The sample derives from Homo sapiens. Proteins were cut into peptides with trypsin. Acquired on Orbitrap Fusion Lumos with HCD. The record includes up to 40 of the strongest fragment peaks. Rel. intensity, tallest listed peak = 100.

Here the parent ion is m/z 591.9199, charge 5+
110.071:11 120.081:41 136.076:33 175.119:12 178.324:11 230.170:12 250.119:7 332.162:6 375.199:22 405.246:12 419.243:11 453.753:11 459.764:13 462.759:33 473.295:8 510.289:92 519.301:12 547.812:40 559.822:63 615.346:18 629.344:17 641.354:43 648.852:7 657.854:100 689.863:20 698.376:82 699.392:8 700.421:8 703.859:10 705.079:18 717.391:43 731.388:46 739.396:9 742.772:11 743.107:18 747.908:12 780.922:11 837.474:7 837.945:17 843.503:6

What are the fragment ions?
175.119 y1 +R, 375.199 y3 +AE, 459.764 y6++ +AK(+229.16)D, 510.289 y7++ +T, 559.822 y8++ +V, 641.354 y9++ +Y, 698.376 y10++ +N, 747.908 y11++ +V, 473.295 b2 +DK(+229.16), 700.421 b5 +VAG, 837.474 b6 +H, 419.243 b6++, 462.759 b7++ +S, 519.301 b8++ +L, 547.812 b9++ +G, 629.344 b10++ +Y, 657.854 b11++ +G, 731.388 b12++ +F, 780.922 b13++ +V, 837.945 b14++ +N, 689.863 y10-NH3++, 739.396 y11-NH3++, 453.753 b7-H2O++, 648.852 b11-H2O++, 110.071 immonium H, 120.081 immonium F, 136.076 immonium Y, 230.170 cleaved tag

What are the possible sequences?
DK(+229.16)VAGHSLGYGFVNYVTAK(+229.16)DAER
Conf.: near certain, 99%
Other contenders: n/a